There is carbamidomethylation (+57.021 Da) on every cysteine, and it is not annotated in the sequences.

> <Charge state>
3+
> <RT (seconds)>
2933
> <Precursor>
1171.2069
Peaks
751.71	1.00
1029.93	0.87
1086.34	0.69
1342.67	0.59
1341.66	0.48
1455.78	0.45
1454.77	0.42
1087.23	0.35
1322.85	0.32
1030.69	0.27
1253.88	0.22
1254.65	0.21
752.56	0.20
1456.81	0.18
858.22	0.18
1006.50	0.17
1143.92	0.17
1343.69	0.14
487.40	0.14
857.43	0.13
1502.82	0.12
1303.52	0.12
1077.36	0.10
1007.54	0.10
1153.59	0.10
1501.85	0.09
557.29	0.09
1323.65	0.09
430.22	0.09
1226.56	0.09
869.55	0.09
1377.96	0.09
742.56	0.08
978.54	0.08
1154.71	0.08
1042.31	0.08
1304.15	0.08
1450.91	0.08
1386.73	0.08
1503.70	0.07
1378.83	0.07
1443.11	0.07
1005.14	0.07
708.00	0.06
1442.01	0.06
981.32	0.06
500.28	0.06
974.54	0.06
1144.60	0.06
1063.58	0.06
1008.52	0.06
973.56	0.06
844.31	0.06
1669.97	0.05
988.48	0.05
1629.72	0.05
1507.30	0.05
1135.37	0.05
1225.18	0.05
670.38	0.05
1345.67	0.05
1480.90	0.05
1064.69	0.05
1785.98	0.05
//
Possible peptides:
  AAIDELQQHGYDIPSCPDSPQTDEEREIAAR 0.90
Molecular formula: C146H227N43O56S
Calculated mass: 3510.5958 Da
Mass error: +0.9 ppm
Cleavages seen: 14 of 30
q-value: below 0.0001
Taxon: Cutibacterium granulosum
Precursor neutral mass: 3510.599 Da
Assigned peaks:
y4 430.22
y7 +ERE 844.31
y8 +E 973.56
y8++ 487.40
y12++ 708.00
y13 +S 1501.85
y13++ 751.71
y15++ +PD 857.43
y17++ +SC 981.32
y18++ +P 1029.93
y20++ +DI 1143.92
y21++ +Y 1225.18
y22++ +G 1253.88
y26+++ 1005.14
b5 500.28
b8 +LQQ 869.55
b9 +H 1006.50
b10 +G 1063.58
b11 +Y 1226.56
b12 +D 1341.66
b13 +I 1454.77
b9-H2O 988.48
a9 978.54
y19-H2O++ or y19-NH3++ 1077.36
y19++ or y28+++ 1086.34
b9 isotope 1007.54
b10 isotope 1064.69
b13 isotope 1455.78

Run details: Sampled organism(s): Cutibacterium granulosum DSM 20700. Digestion was done with trypsin. Note that the data were acquired on Orbitrap Fusion Lumos with CID fragmentation. MS2 resolution: low (0.5 m/z tolerance).